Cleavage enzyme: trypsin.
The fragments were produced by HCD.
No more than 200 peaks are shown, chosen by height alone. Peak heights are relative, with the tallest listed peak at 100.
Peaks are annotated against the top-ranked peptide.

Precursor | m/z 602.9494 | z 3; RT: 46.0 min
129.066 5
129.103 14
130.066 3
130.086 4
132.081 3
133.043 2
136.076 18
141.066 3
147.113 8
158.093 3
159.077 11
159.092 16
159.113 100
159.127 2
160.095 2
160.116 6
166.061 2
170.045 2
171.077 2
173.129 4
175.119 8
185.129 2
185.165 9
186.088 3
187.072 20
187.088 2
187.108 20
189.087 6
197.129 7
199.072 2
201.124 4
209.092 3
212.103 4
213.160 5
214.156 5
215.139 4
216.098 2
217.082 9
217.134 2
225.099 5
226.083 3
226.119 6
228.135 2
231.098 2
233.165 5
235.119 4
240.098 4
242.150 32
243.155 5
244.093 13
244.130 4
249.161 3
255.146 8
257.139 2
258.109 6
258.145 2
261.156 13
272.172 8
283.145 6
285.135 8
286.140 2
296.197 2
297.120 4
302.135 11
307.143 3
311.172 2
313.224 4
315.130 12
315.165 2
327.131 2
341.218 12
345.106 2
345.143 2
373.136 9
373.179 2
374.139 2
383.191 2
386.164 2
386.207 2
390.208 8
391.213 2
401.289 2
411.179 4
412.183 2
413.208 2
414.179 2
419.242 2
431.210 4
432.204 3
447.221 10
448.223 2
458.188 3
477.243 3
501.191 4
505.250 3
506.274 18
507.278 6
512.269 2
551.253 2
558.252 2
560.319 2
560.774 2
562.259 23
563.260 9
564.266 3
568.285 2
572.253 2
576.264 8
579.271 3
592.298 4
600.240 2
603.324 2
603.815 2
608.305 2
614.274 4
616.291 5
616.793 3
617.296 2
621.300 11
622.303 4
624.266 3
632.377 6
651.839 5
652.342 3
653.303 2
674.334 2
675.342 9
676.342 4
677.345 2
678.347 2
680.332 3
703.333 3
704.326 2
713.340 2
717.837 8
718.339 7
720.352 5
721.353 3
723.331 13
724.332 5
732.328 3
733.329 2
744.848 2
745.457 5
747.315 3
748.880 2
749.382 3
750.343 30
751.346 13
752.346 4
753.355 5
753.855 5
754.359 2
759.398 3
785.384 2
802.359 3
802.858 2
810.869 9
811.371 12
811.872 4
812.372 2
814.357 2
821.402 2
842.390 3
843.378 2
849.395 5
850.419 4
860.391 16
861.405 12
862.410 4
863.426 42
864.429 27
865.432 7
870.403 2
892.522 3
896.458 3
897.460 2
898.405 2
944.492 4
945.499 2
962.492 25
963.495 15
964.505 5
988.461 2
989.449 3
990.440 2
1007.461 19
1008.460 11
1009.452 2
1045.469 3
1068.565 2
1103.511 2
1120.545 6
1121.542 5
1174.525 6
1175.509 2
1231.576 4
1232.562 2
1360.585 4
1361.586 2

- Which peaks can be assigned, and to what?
  159.11: a2, 187.11: b2, 1007.46: y8, 860.39: y7, 129.10: y1-18, 244.09: DAG internal, 723.33: y6, 261.16: y2, 315.13: GEQ internal, 811.37: y14^2 isotope, 302.14: b3, 1008.46: y8 isotope, 447.22: y4, 810.87: y14^2, 373.14: DAGE internal, 717.84: y12^2, 576.26: y5, 147.11: y1, 718.34: y12^2 isotope, 1120.55: y9, 160.12: a2 isotope, 258.11: AGE internal, 724.33: y6 isotope, 753.36: y13^2, 1121.54: y9 isotope, 753.86: y13^2 isotope, 616.29: b11^2, 811.87: y14^2 2nd isotope, 240.10: AGE-18 internal, 130.09: y1-17, 297.12: GEQ-18 internal, 244.13: y2-17, 1231.58: b11, 989.45: y8-18, 616.79: b11^2 isotope, 432.20: FHF internal, 802.36: y14-17^2, 286.14: VDA internal, 990.44: y8-17, 1103.51: y9-17, 744.85: y13-17^2, 558.25: y5-18, 754.36: y13^2 2nd isotope, 802.86: y14-17^2 isotope, 617.30: b11^2 2nd isotope, 812.37: y14^2 3rd isotope, 374.14: DAGE internal isotope, 414.18: HFE internal, 448.22: y4 isotope, 187.09: y3-17^2, 560.77: y9^2

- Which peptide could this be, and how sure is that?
  SVDAGEQIFHFEGENK [high, 99%]